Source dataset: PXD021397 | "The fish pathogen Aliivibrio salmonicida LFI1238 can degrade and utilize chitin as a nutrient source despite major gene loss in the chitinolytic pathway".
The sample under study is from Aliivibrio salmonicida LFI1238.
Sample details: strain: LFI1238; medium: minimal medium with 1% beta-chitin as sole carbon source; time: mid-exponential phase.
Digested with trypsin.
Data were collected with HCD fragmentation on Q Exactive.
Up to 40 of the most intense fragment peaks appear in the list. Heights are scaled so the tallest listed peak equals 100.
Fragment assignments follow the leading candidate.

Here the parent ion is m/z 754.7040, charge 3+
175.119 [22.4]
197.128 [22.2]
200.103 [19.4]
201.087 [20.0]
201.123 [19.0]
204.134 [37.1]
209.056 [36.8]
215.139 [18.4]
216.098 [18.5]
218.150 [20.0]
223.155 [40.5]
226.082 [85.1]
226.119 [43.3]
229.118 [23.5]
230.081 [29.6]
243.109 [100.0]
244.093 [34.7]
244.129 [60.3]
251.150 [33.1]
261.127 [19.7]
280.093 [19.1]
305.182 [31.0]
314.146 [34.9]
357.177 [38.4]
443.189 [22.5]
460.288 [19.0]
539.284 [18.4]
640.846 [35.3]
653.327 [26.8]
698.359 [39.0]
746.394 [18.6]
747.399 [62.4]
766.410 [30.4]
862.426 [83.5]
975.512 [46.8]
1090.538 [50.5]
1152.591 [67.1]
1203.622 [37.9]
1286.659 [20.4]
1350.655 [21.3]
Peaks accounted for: 200.103 is internal QA; 201.087 is internal AE; 201.123 is y2-NH3; 216.098 is internal DQ-CO; 218.150 is y2; 226.082 is b2-NH3; 229.118 is internal ID; 243.109 is b2; 244.093 is internal DQ; 261.127 is internal IM(+15.99); 314.146 is b3; 357.177 is internal IDQ; 443.189 is b4; 460.288 is y4; 747.399 is y7; 862.426 is y8; 975.512 is y9; 1090.538 is y10; 1203.622 is y11; 1286.659 is y12-CH4SO; 1350.655 is y12
Potential peptides:
  NQAEIDQIM(+15.99)IDLDGTENKAK, confident, 99%
Modifications: oxidation on M9 | Chemical formula: C93H156N26O37S | Theoretical neutral mass: 2261.0845 Da | Species: Aliivibrio salmonicida | Observed mass: 2261.090 Da | Order not fixed by the main ion series: N1-Q2, I5-I8, G14-E16, N17-K18, A19-K20